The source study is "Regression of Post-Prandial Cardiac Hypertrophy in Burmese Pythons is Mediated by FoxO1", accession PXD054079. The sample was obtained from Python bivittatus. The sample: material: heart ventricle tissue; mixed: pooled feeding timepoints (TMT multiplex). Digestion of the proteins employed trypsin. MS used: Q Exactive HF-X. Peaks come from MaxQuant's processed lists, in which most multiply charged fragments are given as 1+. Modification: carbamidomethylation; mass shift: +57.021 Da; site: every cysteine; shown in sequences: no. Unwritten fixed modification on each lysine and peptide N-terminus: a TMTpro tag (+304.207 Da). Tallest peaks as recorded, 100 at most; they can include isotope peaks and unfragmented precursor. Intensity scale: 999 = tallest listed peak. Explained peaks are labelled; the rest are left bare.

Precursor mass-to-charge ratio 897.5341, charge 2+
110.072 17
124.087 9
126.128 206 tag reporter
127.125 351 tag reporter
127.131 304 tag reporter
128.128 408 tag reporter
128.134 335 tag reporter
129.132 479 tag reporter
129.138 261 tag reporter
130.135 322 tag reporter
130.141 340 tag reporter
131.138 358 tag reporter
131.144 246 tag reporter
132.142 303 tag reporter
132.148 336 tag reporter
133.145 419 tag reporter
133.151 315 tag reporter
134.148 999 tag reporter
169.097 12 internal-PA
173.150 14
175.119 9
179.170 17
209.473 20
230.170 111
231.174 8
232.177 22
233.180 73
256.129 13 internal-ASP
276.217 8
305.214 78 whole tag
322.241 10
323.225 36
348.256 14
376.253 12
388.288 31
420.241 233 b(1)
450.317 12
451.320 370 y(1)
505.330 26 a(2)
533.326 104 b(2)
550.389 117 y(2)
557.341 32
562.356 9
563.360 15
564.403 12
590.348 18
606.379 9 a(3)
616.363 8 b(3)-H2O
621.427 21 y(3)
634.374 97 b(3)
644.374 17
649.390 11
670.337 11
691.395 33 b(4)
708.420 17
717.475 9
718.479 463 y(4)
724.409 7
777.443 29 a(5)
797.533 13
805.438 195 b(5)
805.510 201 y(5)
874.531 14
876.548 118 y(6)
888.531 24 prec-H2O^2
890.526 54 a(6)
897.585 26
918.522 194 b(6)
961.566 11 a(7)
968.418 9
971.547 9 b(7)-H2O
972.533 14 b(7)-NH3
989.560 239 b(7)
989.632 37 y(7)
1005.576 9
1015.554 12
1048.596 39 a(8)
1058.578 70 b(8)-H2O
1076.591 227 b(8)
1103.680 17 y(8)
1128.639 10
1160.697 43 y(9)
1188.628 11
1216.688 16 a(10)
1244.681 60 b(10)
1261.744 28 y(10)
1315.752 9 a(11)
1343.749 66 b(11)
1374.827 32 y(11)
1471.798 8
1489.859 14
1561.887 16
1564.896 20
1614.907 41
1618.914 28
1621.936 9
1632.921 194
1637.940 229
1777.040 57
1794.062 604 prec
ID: DLTGNLASPAVK
Conf.: confident
Mods: only the fixed ones; Molecular formula: C67[13C]14H138N16[15N]4O24; Monoisotopic mass: 1793.0544 Da; Precursor mass error: -0.4 ppm; Matched intensity: 88%; Bond coverage: 11 of 11; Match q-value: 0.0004; Precursor neutral mass: 1793.054 Da